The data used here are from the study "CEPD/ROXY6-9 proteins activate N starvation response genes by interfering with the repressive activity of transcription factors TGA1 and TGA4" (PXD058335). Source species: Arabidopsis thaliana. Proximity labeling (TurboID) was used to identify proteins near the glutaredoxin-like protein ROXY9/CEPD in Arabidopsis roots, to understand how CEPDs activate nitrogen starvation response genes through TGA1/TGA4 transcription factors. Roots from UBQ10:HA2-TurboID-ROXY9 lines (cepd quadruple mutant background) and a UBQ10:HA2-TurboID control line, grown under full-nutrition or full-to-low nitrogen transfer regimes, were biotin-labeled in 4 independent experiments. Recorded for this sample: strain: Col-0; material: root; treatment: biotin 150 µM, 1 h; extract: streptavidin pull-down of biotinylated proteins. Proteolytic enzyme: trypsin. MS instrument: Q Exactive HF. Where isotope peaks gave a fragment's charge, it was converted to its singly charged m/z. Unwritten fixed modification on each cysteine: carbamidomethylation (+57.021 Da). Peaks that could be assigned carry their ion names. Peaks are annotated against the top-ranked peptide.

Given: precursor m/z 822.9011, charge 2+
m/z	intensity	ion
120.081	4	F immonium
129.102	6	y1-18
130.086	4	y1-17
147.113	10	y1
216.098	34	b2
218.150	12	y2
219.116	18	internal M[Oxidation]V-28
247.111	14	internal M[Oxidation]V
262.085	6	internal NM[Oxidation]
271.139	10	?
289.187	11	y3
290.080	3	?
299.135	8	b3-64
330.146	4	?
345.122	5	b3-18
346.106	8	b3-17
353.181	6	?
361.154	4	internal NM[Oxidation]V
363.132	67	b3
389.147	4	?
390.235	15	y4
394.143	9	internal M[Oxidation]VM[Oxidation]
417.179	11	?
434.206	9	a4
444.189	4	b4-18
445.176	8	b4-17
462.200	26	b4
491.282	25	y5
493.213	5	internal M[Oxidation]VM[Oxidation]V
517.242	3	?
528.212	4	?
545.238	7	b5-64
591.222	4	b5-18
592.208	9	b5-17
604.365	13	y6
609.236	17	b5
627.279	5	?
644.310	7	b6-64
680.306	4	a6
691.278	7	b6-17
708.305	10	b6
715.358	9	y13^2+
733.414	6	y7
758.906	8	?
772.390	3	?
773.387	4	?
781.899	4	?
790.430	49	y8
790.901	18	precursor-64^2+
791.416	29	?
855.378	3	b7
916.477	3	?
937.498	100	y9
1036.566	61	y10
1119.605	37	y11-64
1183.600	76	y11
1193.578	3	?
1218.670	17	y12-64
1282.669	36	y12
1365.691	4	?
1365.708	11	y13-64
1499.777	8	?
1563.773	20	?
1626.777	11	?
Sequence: TNM[Oxidation]VM[Oxidation]VFGEITTAAK (0.99)
Modifications: oxidation on M3 and oxidation on M5; Explained intensity: 85%; Bond coverage: 13 of 14; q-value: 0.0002; Source protein: S-adenosylmethionine synthase 3 (METK3, Q9SJL8); Organism: Arabidopsis thaliana; Measured neutral mass: 1643.788 Da; Residues the ladder does not order: T1-N2